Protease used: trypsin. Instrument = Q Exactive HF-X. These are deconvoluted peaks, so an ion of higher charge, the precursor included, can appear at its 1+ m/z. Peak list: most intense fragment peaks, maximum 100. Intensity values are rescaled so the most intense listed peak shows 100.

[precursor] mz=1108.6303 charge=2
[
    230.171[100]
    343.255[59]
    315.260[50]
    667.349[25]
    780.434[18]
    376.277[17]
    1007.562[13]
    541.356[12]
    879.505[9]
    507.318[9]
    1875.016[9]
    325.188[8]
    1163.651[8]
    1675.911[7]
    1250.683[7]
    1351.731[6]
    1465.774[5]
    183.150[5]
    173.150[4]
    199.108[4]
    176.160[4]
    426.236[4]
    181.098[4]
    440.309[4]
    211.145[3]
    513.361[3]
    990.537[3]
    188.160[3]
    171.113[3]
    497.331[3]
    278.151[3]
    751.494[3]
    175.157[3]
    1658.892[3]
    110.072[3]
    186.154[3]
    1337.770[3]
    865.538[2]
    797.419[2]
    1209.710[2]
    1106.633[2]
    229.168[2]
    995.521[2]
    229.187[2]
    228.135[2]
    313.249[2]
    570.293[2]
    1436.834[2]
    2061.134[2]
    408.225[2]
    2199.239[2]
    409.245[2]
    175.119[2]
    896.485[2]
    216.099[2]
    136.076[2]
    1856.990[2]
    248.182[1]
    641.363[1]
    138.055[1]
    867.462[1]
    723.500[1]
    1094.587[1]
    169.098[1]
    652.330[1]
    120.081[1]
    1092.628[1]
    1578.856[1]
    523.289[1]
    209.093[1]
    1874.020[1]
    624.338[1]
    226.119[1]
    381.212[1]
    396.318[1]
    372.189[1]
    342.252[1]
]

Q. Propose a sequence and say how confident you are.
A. [+229.1629]-IPTPLNTSGVQVIC[+57.0215]MK[+229.1629] [very high]

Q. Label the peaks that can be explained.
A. y1 at 376.277; y2 at 507.318; y3 at 667.349; y4 at 780.434; y5 at 879.505; y6 at 1007.562; y7 at 1106.633; y8 at 1163.651; y9 at 1250.683; y10 at 1351.731; y11 at 1465.774; y12 at 1578.856; y13 at 1675.911; y15 at 1874.020; b1 at 343.255; b2 at 440.309; b3 at 541.356; b5 at 751.494; b6 at 865.538; b10 at 1209.710; b11 at 1337.770; b12 at 1436.834; y6-NH3 at 990.537; y13-NH3 at 1658.892; y15-NH3 at 1856.990; b9-H2O at 1092.628; a1 at 315.260; a3 at 513.361; a5 at 723.500; internal-PT-CO at 171.113; internal-PT-H2O at 181.098; internal-PL-CO at 183.150; internal-PT at 199.108; internal-PL at 211.145; internal-NT at 216.099; internal-LN at 228.135; internal-PLN at 325.188; internal-SGVQ at 372.189; internal-PTPL at 409.245; internal-TPLN at 426.236; internal-PTPLN at 523.289; internal-PLNTSG at 570.293; internal-PTPLNT at 624.338; cleaved tag at 230.171

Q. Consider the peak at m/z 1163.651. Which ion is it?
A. m/z 1163.651: y8, the last 8 residues (GVQVICMK), charge 1+.

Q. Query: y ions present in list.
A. y1, y2, y3, y4, y5, y6, y7, y8, y9, y10, y11, y12, y13 and y15.